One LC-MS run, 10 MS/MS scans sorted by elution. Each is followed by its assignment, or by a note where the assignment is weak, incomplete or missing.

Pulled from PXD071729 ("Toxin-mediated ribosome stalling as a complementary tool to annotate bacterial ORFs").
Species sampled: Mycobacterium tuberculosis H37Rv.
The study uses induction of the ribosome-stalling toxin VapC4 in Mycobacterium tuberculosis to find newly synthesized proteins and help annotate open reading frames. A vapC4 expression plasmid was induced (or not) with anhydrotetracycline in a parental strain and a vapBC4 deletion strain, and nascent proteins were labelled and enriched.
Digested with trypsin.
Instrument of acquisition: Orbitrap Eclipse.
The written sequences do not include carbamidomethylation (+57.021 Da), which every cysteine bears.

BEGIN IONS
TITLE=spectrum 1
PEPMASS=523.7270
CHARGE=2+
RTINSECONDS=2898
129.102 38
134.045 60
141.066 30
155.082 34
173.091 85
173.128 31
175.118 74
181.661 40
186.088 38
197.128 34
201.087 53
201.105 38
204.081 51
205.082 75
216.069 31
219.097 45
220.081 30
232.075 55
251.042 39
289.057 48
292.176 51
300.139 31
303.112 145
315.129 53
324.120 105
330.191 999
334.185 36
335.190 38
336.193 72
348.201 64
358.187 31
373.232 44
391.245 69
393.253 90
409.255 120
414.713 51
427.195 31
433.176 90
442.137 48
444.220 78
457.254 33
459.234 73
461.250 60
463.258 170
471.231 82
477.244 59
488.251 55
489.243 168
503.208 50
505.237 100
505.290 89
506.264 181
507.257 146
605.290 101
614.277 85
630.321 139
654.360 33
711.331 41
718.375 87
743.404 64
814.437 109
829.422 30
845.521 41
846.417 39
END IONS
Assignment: ANEVEAPMAD
Match confidence: 0.80
Competing matches: something unlisted [0.20]
Precursor neutral mass: 1045.439 Da
Identified fragments: {"y1": 134.045, "b2": 186.088, "y2": 205.082, "b3": 315.129, "y4": 433.176, "b6": 614.277, "b7": 711.331}

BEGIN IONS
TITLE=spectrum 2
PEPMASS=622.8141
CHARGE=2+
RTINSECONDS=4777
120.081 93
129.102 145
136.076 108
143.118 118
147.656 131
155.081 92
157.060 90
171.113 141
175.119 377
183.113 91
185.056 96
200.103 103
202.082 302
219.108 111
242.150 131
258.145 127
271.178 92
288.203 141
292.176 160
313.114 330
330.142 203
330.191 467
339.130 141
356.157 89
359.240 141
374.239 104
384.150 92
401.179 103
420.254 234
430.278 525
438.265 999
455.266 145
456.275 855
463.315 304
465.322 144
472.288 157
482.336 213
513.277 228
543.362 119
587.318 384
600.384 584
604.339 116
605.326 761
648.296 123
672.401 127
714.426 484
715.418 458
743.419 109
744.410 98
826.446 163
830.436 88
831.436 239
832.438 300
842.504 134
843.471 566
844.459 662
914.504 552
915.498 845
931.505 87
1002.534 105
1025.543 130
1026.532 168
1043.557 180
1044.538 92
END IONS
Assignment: SNQAEN(+0.98)GIAALR
Match confidence: 0.95
Competing matches: none found
Intensity explained: 38%
Precursor neutral mass: 1243.614 Da
Residues whose order the peaks leave open: S1-N2
Identified fragments: {"y1": 175.119, "b2-NH3": 185.056, "b2": 202.082, "internal GIA": 242.150, "y2-NH3": 271.178, "y2": 288.203, "b3-NH3": 313.114, "b3": 330.142, "y3": 359.240, "b4-NH3": 384.150, "b4": 401.179, "y4": 430.278, "y10-H2O(2+)": 513.277, "y5": 543.362, "y6": 600.384, "y7": 715.418, "y8-H2O": 826.446, "y8": 844.459, "y9": 915.498, "y10-H2O": 1025.543, "y10-NH3": 1026.532, "y10": 1043.557}

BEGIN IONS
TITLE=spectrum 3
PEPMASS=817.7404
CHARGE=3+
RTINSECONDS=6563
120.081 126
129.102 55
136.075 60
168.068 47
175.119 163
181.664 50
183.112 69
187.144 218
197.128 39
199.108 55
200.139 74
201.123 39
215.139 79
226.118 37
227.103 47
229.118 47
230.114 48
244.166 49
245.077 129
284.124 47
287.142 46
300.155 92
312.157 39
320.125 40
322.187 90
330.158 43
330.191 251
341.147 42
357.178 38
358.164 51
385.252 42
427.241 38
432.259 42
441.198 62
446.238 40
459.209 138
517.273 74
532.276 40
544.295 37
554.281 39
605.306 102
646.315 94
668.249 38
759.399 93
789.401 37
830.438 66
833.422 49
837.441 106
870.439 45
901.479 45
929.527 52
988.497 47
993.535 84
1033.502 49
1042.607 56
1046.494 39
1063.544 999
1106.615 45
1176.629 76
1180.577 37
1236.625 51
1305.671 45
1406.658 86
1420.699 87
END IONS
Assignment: IDAILADVAPADGPDDAALEAAAER with an M+1 precursor
Match confidence: 0.90
Competing matches: none found
Intensity explained: 14%
Precursor neutral mass: 2450.199 Da (M+1 peak)
Residues whose order the peaks leave open: I1-D2, I4-D16, A22-E24
Identified fragments: {"y1": 175.119, "a2": 201.123, "b2": 229.118, "b3": 300.155, "y4": 446.238, "y5": 517.273, "y6": 646.315, "y7": 759.399, "y8": 830.438, "y9": 901.479}

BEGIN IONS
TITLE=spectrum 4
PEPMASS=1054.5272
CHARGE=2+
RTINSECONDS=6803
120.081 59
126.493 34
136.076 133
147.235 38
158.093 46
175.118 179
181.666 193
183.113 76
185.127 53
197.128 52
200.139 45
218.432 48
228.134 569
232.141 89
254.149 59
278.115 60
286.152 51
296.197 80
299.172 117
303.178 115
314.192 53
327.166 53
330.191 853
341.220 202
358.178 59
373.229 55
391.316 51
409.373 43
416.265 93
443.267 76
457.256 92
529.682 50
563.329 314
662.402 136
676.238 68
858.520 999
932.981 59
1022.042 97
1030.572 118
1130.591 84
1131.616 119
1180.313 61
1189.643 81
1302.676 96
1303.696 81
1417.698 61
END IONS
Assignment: INLAYDDNGTGDPVVFIAGR with an M+1 precursor
Match confidence: 0.99
Competing matches: none found
Intensity explained: 62%
Precursor neutral mass: 2107.040 Da (M+1 peak)
Residues whose order the peaks leave open: I1-N2, A4-D6, N8-G9, G11-D12, P13-V14
Identified fragments: {"imm(F)": 120.081, "imm(Y)": 136.076, "y1-NH3": 158.093, "y1": 175.118, "internal LA": 185.127, "internal PV": 197.128, "a2": 200.139, "b2": 228.134, "y2": 232.141, "y3-NH3": 286.152, "internal PVV": 296.197, "internal NLA": 299.172, "y3": 303.178, "b3": 341.220, "y4": 416.265, "internal PVVF": 443.267, "y5": 563.329, "y6": 662.402, "y8": 858.520, "y10": 1030.572, "y11": 1131.616, "y13": 1302.676, "y14": 1417.698}

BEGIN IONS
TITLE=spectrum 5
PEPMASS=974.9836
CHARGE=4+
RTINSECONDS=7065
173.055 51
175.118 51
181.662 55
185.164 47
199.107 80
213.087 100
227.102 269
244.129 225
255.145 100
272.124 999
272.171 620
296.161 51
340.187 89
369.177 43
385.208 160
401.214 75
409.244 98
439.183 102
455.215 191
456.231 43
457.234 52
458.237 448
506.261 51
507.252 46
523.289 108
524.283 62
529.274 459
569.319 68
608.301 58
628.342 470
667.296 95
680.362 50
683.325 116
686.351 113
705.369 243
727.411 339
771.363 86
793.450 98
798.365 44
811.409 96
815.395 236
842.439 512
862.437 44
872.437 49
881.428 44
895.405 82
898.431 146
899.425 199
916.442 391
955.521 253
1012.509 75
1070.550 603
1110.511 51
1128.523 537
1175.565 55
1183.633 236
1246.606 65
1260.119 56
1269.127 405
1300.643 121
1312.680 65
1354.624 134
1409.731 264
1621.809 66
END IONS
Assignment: VIAVDAVPTEVAATWQQPEANEETVAYLQYTSGSTR with an M+2 precursor
Match confidence: 0.85
Competing matches: something unlisted [0.15]
Intensity explained: 7%
Precursor neutral mass: 3895.905 Da (M+2 peak)
Residues whose order the peaks leave open: V1-A6, V7-V25, S32-T35
Identified fragments: {"y1": 175.118, "a2": 185.164, "y5": 507.252, "b6": 569.319, "y6": 608.301, "y7": 771.363, "y8": 899.425, "y9": 1012.509, "y10": 1175.565, "y11": 1246.606}

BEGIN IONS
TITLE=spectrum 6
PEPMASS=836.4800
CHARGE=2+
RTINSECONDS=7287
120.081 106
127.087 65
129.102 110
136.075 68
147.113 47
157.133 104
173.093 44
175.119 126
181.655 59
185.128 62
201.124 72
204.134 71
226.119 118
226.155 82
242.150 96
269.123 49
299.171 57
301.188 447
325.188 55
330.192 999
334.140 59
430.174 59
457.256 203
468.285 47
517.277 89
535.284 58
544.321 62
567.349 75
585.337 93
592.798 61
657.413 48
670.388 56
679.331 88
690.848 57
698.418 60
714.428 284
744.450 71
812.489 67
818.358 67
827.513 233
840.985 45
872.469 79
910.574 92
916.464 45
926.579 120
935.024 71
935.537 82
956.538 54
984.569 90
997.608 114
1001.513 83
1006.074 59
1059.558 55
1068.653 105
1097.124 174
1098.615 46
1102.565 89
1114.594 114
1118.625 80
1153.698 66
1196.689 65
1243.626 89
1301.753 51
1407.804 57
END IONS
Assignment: AIGEFGSVVLIGGAVPGK with an M+1 precursor
Match confidence: 0.98
Competing matches: none found
Intensity explained: 21%
Precursor neutral mass: 1670.945 Da (M+1 peak)
Residues whose order the peaks leave open: A1-I2, E4-F5, G6-V8, V9-L10, G12-V15
Identified fragments: {"imm(F)": 120.081, "y1-H2O": 129.102, "y1": 147.113, "a2": 157.133, "b2": 185.128, "y2": 204.134, "b3": 242.150, "y3": 301.188, "y7": 585.337, "y8": 698.418, "y10": 910.574, "y13": 1153.698}

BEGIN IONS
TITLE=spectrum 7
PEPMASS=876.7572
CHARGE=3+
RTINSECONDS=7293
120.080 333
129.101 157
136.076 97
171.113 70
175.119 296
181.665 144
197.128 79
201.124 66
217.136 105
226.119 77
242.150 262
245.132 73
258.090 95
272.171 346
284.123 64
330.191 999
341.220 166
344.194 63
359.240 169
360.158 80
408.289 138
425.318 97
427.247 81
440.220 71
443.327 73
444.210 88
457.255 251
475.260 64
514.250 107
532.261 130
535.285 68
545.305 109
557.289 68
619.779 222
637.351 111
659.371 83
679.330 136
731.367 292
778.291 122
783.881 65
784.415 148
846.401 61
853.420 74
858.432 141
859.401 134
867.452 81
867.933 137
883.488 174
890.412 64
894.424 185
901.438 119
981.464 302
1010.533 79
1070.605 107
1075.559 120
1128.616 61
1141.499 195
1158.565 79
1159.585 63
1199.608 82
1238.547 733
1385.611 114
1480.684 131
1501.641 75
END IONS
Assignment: IQVVTDAGVIMDFPCSYGEADLAR with an M+1 precursor
Match confidence: 0.99
Competing matches: none found
Intensity explained: 40%
Precursor neutral mass: 2627.250 Da (M+1 peak)
Residues whose order the peaks leave open: I1-Q2, V4-G8, I10-D12, G18-E19, A20-D21, L22-A23
Identified fragments: {"imm(F)": 120.080, "imm(Y)": 136.076, "y1": 175.119, "b2": 242.150, "b3": 341.220, "y3": 359.240, "internal IMD": 360.158, "y5": 545.305, "y11(2+)": 619.779, "y7": 731.367, "b8": 784.415, "b9": 883.488, "y8": 894.424, "y9": 981.464, "y10": 1141.499, "y11": 1238.547, "y12": 1385.611}

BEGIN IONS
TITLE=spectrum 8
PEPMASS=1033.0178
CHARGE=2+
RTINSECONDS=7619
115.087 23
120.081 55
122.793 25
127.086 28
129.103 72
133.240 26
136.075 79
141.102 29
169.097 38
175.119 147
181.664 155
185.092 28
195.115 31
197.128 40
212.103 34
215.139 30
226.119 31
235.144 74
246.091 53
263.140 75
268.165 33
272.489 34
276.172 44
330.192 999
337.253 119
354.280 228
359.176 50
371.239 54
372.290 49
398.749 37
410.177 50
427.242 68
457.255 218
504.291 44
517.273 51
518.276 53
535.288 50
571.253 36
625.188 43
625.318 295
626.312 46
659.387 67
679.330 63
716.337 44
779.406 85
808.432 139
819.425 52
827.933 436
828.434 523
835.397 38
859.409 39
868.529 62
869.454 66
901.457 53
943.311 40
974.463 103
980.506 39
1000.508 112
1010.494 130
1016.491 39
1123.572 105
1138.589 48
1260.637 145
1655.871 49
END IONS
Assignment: YVM(+15.99)PPSLHLSDSAAASVFR with an M+1 precursor
Match confidence: 0.90
Competing matches: none found
Intensity explained: 36%
Precursor neutral mass: 2064.021 Da (M+1 peak)
Residues whose order the peaks leave open: Y1-V2, P5-L7, S10-D11, S12-F18
Identified fragments: {"imm(F)": 120.081, "imm(Y)": 136.075, "y1": 175.119, "a2": 235.144, "b2": 263.140, "b3": 410.177, "y15(2+)": 779.406, "y8": 808.432, "y16-NH3(2+)": 819.425, "y16(2+)": 827.933, "y16(2+) iso1": 828.434, "y17-CH4SO(2+)": 869.454, "y17(2+)": 901.457, "y10": 1010.494, "y11": 1123.572, "y12": 1260.637}

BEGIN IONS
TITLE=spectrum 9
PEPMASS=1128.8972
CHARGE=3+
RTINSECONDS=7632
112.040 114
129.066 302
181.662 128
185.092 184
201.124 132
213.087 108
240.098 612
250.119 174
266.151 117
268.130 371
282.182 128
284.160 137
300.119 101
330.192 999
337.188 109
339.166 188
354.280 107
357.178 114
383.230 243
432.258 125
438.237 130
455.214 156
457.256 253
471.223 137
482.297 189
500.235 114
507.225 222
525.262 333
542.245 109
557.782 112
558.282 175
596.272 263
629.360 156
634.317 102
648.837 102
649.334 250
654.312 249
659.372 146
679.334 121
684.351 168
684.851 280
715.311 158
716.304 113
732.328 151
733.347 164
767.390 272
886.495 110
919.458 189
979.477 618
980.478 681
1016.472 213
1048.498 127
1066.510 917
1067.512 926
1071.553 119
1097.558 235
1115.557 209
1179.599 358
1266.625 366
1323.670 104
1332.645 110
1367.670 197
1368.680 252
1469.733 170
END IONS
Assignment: VALAAGTGYFTQTVGGGPDAPGAGSLFWVSDTGVR with an M+2 precursor
Match confidence: 0.60
Competing matches: something unlisted [0.40]
Precursor neutral mass: 3383.670 Da (M+2 peak)
Identified fragments: {"y4": 432.258, "y9-NH3(2+)": 525.262, "y6": 634.317, "y8": 919.458, "y9-H2O": 1048.498, "y9": 1066.510, "y9 iso1": 1067.512, "y10": 1179.599, "y11": 1266.625, "y12": 1323.670}

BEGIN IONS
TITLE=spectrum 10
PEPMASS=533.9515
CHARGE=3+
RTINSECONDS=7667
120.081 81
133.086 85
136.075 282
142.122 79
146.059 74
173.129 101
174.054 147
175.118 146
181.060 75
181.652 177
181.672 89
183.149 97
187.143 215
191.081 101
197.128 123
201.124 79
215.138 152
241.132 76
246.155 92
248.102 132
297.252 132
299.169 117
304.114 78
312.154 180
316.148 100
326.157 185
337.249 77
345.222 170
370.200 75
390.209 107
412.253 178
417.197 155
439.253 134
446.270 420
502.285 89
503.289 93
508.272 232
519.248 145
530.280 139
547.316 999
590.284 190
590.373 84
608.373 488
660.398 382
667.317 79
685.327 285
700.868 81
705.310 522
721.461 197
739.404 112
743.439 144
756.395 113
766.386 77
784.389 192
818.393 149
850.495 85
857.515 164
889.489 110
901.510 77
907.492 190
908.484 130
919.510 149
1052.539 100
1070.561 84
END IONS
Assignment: LTSDLYGW(+3.99)LTTVAR
Match confidence: 0.90
Competing matches: none found
Intensity explained: 39%
Precursor neutral mass: 1598.833 Da
Residues whose order the peaks leave open: L1-T2, S3-D4, G7-W8
Identified fragments: {"imm(Y)": 136.075, "y1": 175.118, "a2": 187.143, "b2-H2O": 197.128, "b2": 215.138, "y2": 246.155, "internal TSD": 304.114, "internal SDL": 316.148, "y3": 345.222, "b4": 417.197, "y4": 446.270, "a5": 502.285, "b5": 530.280, "y5": 547.316, "y6": 660.398, "y8-H2O": 889.489, "y8": 907.492, "y9-H2O": 1052.539, "y9": 1070.561}